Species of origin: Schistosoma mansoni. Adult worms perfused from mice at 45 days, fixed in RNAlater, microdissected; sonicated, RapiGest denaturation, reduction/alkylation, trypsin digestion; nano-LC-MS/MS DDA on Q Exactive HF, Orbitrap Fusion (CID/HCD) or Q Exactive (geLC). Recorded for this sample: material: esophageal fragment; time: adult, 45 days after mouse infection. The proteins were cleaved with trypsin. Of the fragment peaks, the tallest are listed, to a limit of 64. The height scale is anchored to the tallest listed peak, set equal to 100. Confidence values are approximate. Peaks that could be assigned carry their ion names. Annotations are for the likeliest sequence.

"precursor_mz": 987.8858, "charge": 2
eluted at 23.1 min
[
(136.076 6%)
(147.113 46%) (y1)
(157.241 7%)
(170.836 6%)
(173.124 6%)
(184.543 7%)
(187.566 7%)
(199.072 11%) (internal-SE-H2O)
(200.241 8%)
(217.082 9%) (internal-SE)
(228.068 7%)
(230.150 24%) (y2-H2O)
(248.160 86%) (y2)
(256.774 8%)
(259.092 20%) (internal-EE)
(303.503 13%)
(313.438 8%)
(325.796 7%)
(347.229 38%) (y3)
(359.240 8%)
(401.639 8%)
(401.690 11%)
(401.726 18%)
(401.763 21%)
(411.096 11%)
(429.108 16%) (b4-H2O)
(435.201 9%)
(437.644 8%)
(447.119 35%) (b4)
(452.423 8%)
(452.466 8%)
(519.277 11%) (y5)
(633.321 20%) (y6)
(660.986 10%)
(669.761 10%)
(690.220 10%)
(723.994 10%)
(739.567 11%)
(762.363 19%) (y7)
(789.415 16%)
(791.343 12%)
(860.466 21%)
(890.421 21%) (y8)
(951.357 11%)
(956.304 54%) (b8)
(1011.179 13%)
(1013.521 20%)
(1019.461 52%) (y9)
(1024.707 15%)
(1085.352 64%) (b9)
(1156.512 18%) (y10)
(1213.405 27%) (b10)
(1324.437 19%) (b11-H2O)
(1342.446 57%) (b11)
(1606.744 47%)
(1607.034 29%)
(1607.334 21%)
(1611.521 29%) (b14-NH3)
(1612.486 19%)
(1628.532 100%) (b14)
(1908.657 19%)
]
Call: C(+39.99)SSEEENHEQENGDVTK [0.70]